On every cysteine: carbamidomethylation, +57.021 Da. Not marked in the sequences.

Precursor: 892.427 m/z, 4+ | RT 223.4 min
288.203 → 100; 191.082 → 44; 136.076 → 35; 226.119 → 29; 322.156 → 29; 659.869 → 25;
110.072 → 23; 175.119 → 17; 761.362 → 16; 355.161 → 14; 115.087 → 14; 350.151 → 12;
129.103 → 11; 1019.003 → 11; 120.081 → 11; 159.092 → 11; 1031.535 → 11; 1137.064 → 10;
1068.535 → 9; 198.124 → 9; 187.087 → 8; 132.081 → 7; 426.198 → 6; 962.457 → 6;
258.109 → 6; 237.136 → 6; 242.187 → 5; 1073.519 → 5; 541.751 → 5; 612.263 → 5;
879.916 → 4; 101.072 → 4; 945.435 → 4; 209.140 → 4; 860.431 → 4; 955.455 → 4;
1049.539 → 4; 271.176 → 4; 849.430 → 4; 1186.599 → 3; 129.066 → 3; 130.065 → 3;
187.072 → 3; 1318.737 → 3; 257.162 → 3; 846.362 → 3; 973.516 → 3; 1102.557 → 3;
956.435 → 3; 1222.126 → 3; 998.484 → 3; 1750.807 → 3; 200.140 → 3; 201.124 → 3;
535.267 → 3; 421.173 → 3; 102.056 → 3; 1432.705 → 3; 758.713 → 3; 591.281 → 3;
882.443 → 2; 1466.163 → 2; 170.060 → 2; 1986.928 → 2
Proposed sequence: YWPQEAGEYAVHVLCNSEDIRLSPFMADIR
ID confidence: 90%
Other candidates: none
Chemical formula: C159H236N42O48S2; Bond coverage: 13 of 29; Species: Homo sapiens; Precursor neutral mass: 3565.679 Da; Residues whose order the peaks leave open: Y1-W2, P3-Y9, N16-D19, I20-R21, L22-S23, P24-D28
Labelled peaks:
288.203,y2
136.076,imm(Y)
226.119,int. PQ
322.156,a2
659.869,y11++
110.072,imm(H)
175.119,y1
355.161,int. PQE
350.151,b2
1019.003,y17++
120.081,imm(F)
159.092,imm(W)
1031.535,y9-H2O
1137.064,y19++
1068.535,y18++
198.124,int. PQ-CO
426.198,int. PQEA
962.457,y16++
258.109,int. QE
237.136,int. VH
612.263,int. PQEAGE
101.072,imm(Q)
209.140,int. VH-CO
1049.539,y9
271.176,y2-NH3
849.430,y7
1186.599,y20++
129.066,int. AG
187.072,int. GE
1318.737,y11
1222.126,y21++
201.124,int. LS
421.173,int. AGEY
102.056,imm(E)
882.443,y15++

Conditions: Source organism: Homo sapiens. Experimental condition: material: peripheral blood mononuclear cells; treatment: inflammatory stimulation; extract: nuclear proteins; method: Q Exactive LC-MS/MS. Protein cleavage by trypsin. The data were collected using HCD fragmentation.